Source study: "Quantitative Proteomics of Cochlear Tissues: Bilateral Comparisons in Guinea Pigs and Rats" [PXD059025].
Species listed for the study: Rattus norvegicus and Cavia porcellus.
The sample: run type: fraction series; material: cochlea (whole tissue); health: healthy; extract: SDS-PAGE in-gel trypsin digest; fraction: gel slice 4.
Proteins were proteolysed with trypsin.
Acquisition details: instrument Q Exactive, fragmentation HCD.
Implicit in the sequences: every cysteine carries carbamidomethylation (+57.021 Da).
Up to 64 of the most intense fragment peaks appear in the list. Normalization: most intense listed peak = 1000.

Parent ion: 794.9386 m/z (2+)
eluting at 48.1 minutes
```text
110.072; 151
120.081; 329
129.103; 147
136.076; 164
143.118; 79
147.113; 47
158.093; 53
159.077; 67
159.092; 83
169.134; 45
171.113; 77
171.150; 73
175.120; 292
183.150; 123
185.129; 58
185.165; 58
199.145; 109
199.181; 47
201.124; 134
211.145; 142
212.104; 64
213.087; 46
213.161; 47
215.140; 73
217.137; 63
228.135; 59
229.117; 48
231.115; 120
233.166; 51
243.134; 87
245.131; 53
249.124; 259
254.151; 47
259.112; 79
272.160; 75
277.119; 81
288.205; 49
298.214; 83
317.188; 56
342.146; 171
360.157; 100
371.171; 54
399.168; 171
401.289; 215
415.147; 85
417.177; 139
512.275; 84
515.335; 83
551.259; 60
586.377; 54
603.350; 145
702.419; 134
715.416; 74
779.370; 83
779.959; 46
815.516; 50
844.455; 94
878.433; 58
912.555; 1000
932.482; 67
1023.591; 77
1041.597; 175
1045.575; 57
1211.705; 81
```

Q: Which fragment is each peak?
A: immonium F at 120.08, int(GL-CO) at 143.12, y1-NH3 at 158.09, int(TG) at 159.08, int(GL) at 171.11, y1 at 175.12, int(PI-CO) at 183.15, int(IV-CO) at 185.17, int(DI-CO) at 201.12, int(PI) at 211.15, int(IV) at 213.16, int(LE-CO) at 215.14, int(DI) at 229.12, int(LE) at 243.13, a2 at 249.12, int(TGL-H2O) at 254.15, int(TGL) at 272.16, b2 at 277.12, y2 at 288.21, b3-H2O at 360.16, y3 at 401.29, b4-H2O at 417.18, int(PIVSD) at 512.28, y5 at 603.35, y6 at 702.42, y8 at 912.56, y9-H2O at 1023.59, y9 at 1041.60, y11 at 1211.71

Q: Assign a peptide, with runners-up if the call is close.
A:
1. EFTGLEPIVSDIIR [almost certain]

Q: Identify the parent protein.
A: Cochlin (COCH, P84552, Cavia porcellus), residues 526 to 539.